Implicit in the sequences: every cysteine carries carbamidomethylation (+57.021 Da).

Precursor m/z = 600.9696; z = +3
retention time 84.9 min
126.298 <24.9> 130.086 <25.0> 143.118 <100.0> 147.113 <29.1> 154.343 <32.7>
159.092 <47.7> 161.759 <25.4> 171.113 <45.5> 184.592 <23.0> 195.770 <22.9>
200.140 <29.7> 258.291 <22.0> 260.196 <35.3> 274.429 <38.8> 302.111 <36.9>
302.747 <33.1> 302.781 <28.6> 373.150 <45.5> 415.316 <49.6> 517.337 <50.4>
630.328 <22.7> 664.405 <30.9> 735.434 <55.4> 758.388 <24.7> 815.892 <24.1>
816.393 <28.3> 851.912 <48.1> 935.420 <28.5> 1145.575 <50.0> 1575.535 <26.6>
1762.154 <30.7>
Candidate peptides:
- VADWALGEAMAFGSLLK plus a sodium ion in place of a proton (+21.982 Da), site not determined	highly likely
Source protein: 2-oxoglutarate dehydrogenase, mitochondrial (Ogdh1, A8JNU6); Position in protein: 643-659; Organism: Drosophila melanogaster
Peak labels:
147.113	y1
260.196	y2
517.337	y5
664.405	y6
735.434	y7
1145.575	y11
758.388	y14++
815.892	y15++
171.113	b2
935.420	b9
130.086	y1-NH3
143.118	a2
302.111	int. DW
373.150	int. ADW
159.092	imm(W)
816.393	y15++ isotope

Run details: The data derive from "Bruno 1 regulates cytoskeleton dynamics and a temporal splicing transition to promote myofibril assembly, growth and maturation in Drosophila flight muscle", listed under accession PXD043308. The origin of the sample is Drosophila melanogaster. The sample: material: flight muscle. The digest was prepared with trypsin. Which instrument and fragmentation? Q Exactive HF and HCD.